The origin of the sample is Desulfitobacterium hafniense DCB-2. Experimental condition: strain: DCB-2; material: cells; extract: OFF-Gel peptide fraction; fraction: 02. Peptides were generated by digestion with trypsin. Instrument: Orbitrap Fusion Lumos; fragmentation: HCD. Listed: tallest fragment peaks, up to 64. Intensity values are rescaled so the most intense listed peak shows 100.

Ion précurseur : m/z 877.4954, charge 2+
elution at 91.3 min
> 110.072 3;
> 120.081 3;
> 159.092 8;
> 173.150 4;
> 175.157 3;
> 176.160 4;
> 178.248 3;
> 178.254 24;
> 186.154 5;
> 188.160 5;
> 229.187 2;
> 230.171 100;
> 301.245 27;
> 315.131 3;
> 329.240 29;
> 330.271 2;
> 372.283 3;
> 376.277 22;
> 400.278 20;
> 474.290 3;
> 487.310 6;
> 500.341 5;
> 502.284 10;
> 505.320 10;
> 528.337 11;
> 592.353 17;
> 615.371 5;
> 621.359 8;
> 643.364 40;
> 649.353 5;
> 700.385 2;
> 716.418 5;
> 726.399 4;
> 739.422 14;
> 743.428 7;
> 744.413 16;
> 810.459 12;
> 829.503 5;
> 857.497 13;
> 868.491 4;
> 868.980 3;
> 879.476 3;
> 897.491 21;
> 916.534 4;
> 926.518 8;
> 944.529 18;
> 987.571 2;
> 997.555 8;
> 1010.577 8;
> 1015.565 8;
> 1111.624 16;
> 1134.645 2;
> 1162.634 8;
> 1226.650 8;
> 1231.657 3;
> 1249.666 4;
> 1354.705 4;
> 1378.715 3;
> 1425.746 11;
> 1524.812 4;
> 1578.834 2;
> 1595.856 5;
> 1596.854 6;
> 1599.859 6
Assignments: [(376.277, "y1"), (505.320, "y2"), (592.353, "y3"), (739.422, "y4"), (810.459, "y5"), (897.491, "y6"), (1010.577, "y7"), (1111.624, "y8"), (1226.650, "y9"), (1354.705, "y10"), (1425.746, "y11"), (329.240, "b1"), (400.278, "b2"), (528.337, "b3"), (643.364, "b4"), (744.413, "b5"), (857.497, "b6"), (944.529, "b7"), (1015.565, "b8"), (1162.634, "b9"), (1249.666, "b10"), (1378.715, "b11"), (487.310, "y2-H2O"), (879.476, "y6-H2O"), (726.399, "b5-H2O"), (926.518, "b7-H2O"), (997.555, "b8-H2O"), (1231.657, "b10-H2O"), (301.245, "a1"), (372.283, "a2"), (500.341, "a3"), (615.371, "a4"), (716.418, "a5"), (829.503, "a6"), (916.534, "a7"), (987.571, "a8"), (1134.645, "a9"), (868.491, "precursor-H2O^2"), (868.980, "precursor-NH3^2"), (315.131, "int. AQD"), (120.081, "immonium F"), (230.171, "cleaved tag")]
First choice: (tmt)-VAQDTLSAFSEK(tmt)
ID confidence: 99%
PTMs: a TMT 6/10/11-plex tag on the N-terminus and a TMT 6/10/11-plex tag on K12
Elemental formula: C72[13C]8H130N16[15N]2O25
Theoretical neutral mass: 1752.9664 Da
Intensity explained: 81%
Backbone bonds with an ion: 11 of 11
Residues the ladder does not order: none